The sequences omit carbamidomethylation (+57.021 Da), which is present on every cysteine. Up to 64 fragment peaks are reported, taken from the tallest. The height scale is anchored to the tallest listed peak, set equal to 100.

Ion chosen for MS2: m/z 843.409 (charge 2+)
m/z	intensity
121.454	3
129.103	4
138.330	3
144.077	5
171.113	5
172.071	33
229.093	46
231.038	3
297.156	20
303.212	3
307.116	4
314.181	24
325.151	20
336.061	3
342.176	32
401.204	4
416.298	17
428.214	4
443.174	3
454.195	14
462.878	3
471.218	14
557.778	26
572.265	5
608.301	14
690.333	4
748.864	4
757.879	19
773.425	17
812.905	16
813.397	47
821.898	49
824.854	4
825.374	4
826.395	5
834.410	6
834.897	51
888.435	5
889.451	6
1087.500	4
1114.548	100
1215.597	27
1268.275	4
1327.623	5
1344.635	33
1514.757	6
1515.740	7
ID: (+43.01)-QGIETPEDQNDLRK
P(correct): 99%
Molecular formula: C68H112N22O28; Calculated monoisotopic mass: 1684.8016 Da
Annotation:
  303.212 y2 +RK
  416.298 y3 +L
  773.425 y6 +QND
  1114.548 y9 +PED
  557.778 y9++
  1215.597 y10 +T
  608.301 y10++
  1344.635 y11 +E
  1514.757 y13 +GI
  757.879 y13++
  172.071 b1 +(+43.01)-Q
  229.093 b2 +G
  342.176 b3 +I
  471.218 b4 +E
  572.265 b5 +T
  129.103 y1-H2O
  1327.623 y11-NH3
  748.864 y13-H2O++
  325.151 b3-NH3
  454.195 b4-NH3
  144.077 a1
  314.181 a3
  834.410 p-H2O++
  834.897 p-NH3++
  171.113 int(GI)
  401.204 int(GIET)
  443.174 int(TPED)

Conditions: Derived from Homo sapiens. The digestion used trypsin. These are HCD spectra.